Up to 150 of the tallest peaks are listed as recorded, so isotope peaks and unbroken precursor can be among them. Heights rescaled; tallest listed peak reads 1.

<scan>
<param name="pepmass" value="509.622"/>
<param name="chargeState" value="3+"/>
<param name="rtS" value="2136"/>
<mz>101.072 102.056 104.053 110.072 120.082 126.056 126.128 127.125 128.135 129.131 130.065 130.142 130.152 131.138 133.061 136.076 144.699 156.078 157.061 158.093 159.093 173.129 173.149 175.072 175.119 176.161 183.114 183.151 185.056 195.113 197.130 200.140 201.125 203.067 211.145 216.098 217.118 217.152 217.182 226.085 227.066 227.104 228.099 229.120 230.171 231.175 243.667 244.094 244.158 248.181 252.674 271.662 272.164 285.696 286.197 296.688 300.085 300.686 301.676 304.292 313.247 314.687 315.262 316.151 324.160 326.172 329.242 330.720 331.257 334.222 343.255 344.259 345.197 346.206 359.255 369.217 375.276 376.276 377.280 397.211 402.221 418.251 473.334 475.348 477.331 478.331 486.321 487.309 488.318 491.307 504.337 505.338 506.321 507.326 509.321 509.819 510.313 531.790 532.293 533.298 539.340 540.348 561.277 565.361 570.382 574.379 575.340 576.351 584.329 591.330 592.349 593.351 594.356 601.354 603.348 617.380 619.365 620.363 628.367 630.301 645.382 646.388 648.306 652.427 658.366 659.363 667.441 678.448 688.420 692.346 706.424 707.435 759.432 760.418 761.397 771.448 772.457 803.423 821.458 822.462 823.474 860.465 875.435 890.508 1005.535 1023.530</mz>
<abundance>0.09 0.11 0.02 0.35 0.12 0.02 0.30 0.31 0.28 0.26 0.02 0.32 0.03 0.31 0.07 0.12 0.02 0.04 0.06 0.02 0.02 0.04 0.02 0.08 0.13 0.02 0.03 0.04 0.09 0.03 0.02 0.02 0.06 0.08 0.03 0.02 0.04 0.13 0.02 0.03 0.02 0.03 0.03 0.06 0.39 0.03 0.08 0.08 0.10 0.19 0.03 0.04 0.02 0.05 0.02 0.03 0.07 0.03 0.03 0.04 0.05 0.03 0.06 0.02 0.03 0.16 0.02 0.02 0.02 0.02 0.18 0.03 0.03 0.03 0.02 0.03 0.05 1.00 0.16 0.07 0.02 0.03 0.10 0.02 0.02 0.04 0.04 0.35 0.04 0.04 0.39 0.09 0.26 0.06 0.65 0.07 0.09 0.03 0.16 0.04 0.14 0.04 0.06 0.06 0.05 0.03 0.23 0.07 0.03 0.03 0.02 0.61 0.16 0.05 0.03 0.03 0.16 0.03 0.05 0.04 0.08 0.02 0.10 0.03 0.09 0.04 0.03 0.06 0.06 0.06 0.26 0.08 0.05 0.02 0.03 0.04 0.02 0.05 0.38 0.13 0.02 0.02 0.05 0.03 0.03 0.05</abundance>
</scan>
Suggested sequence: (tmt)-LYSLDSDQK(tmt) (prob. 99%)
Mods: a TMT 6/10/11-plex tag on the N-terminus and a TMT 6/10/11-plex tag on K9
Formula: C62[13C]8H113N13[15N]2O22
Bonds covered: 8 of 8
Order taken from the database: none
Assigned peaks: 376.276 (y1); 504.337 (y2); 252.674 (y2++); 619.365 (y3); 343.255 (b1); 506.321 (b2); 593.351 (b3); 706.424 (b4); 821.458 (b5); 1023.530 (b7); 359.255 (y1-NH3); 487.309 (y2-NH3); 244.158 (y2-NH3++); 601.354 (y3-H2O); 301.676 (y3-NH3++); 803.423 (y5-H2O); 575.340 (b3-H2O); 688.420 (b4-H2O); 315.262 (a1); 478.331 (a2); 565.361 (a3); 173.129 (internal SL-CO); 175.072 (internal DS-CO); 183.114 (internal SL-H2O); 185.056 (internal DS-H2O); 201.125 (internal SL); 203.067 (internal DS); 216.098 (internal DQ-CO); 229.120 (internal LD); 244.094 (internal DQ); 316.151 (internal SLD); 101.072 (imm Q); 136.076 (imm Y); 230.171 (cleaved tag); 126.128 (reporter ion); 127.125 (reporter ion); 128.135 (reporter ion); 129.131 (reporter ion); 130.142 (reporter ion); 131.138 (reporter ion); 231.175 (cleaved tag iso1); 344.259 (b1 iso1); 377.280 (y1 iso1); 505.338 (y2 iso1); 507.326 (b2 iso1); 594.356 (b3 iso1); 620.363 (y3 iso1); 822.462 (b5 iso1)

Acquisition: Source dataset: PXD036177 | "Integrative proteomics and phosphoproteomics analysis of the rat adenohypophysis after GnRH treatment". Taxon: Rattus norvegicus. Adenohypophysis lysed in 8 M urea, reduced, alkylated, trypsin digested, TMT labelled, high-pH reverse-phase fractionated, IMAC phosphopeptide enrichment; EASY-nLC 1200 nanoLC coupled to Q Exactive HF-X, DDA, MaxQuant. Recorded for this sample: material: adenohypophysis; multiplexed conditions: negative control and GnRH (gonadorelin) treated. Enzyme used for proteolysis: trypsin. The fragmentation method was HCD.